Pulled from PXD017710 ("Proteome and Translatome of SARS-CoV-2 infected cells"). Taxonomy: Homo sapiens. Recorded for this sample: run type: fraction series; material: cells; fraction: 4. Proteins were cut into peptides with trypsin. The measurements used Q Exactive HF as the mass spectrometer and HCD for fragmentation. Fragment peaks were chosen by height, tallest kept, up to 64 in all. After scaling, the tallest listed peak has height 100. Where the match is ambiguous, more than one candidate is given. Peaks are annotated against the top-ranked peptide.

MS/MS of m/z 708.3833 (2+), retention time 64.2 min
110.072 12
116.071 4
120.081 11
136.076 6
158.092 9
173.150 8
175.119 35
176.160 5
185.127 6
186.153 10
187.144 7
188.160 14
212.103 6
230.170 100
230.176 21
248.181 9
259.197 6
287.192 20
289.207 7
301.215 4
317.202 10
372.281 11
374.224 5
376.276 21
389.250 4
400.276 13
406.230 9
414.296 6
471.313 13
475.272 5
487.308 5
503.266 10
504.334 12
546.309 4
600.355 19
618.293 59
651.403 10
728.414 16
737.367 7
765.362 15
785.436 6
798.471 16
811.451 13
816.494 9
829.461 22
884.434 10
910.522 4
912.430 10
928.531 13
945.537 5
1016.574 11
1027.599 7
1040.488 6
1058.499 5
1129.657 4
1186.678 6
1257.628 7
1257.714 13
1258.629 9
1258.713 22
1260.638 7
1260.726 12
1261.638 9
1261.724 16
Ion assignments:
* 230.17 = whole tag
* 618.29 = b4+
* 376.28 = y1+
* 798.47 = y4+
* 765.36 = b5+
* 504.33 = y2+
* 120.08 = imm. F
* 884.43 = a6+
* 651.40 = y3+
* 912.43 = b6+
* 503.27 = b3+
* 317.20 = b1+
* 737.37 = a5+
* 289.21 = a1+
* 1040.49 = b7+
* 475.27 = a3+
* 487.31 = y2-NH3+
* 374.22 = b2+
Proposed sequence: (+229.16)-SGEDFFQK(+229.16) - 0.99
Modifications: a TMT 6/10/11-plex tag on the N-terminus and a TMT 6/10/11-plex tag on K8; Mass error: +1.6 ppm; Intensity explained: 40%; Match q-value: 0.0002; Protein match: Protein bicaudal C homolog 1 (BICC1, Q9H694); Protein's organism: Homo sapiens; Measured neutral mass: 1414.752 Da